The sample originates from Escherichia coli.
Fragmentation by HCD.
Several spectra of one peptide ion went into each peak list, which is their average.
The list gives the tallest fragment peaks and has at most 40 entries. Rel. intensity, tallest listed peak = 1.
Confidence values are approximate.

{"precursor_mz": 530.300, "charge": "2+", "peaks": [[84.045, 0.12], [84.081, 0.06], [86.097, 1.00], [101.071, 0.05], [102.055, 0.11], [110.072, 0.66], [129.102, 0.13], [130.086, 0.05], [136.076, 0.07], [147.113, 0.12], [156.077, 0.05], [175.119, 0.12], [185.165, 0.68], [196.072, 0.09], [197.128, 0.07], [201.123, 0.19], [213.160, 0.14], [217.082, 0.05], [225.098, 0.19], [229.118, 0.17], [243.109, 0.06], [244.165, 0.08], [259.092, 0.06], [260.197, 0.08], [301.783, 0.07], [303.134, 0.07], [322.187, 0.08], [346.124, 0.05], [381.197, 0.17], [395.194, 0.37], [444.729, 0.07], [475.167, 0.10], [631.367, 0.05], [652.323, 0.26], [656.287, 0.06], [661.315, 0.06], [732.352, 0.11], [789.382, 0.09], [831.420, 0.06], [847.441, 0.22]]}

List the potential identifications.
VITDEELLK, probability 99%

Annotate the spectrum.
86.097 -> L/I immonium, 185.165 -> a2, 847.441 -> y7, 213.160 -> b2, 129.102 -> y1-H2O, 147.113 -> y1, 84.045 -> E-H2O immonium, 102.055 -> E immonium, 475.167 -> TDEE internal, 260.197 -> y2, 84.081 -> K-NH3 immonium, 346.124 -> TDE internal, 130.086 -> y1-NH3, 631.367 -> y5

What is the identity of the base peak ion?
You are looking at L/I immonium at m/z 86.097, which corresponds to the immonium ion of leucine or isoleucine.

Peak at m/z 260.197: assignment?
The ion y2 accounts for m/z 260.197: the last 2 residues (LK), charge 1+.

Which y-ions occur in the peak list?
y1, y2, y5 and y7.

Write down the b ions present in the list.
b2.